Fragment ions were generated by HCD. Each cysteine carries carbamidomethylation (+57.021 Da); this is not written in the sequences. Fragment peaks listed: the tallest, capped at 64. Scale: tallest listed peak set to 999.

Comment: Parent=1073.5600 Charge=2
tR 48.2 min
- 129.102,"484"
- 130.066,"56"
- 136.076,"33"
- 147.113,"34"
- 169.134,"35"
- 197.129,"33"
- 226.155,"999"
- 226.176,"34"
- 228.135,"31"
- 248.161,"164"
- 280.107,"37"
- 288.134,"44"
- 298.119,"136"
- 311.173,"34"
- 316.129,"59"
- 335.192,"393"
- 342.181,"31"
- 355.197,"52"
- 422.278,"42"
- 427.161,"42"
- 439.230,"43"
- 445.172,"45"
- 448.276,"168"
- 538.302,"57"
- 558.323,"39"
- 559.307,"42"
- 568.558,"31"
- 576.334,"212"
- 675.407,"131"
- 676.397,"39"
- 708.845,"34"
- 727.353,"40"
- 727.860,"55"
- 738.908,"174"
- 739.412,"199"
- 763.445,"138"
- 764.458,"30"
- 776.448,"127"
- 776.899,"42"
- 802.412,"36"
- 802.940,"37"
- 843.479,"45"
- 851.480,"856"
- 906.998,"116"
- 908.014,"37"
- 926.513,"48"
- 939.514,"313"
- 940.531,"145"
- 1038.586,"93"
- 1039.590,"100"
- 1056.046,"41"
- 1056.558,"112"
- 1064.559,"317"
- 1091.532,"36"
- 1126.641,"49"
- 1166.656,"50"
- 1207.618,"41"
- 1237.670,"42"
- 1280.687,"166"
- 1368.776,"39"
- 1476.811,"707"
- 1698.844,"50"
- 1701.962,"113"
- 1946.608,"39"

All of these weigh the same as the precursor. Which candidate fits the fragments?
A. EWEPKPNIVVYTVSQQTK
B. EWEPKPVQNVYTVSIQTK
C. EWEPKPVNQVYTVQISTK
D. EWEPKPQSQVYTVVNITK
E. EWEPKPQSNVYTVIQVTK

Candidate C.

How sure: 99%
Annotation: 129.102: y1-H2O; 136.076: Imm-Y; 147.113: y1; 169.134: internal PV-CO; 197.129: internal PV; 226.155: internal PK; 228.135: internal QV; 248.161: y2; 288.134: a2; 298.119: b2-H2O; 311.173: internal PVN; 316.129: b2; 335.192: y3; 355.197: internal EPK; 422.278: internal PKPV; 427.161: b3-H2O; 439.230: internal PVNQ; 445.172: b3; 448.276: y4; 538.302: internal PVNQV; 558.323: y5-H2O; 559.307: y5-NH3; 576.334: y5; 675.407: y6; 727.353: b12-H2O²⁺; 727.860: b12-NH3²⁺; 738.908: y13²⁺; 739.412: y13²⁺+i; 776.448: y7; 776.899: b13-H2O²⁺; 851.480: y15²⁺; 906.998: y16-H2O²⁺; 939.514: y8; 1038.586: y9; 1039.590: y9+i; 1064.559: p-H2O²⁺; 1091.532: b9-NH3; 1166.656: y10; 1207.618: b10; 1280.687: y11; 1476.811: y13; 1698.844: b14; 1701.962: y15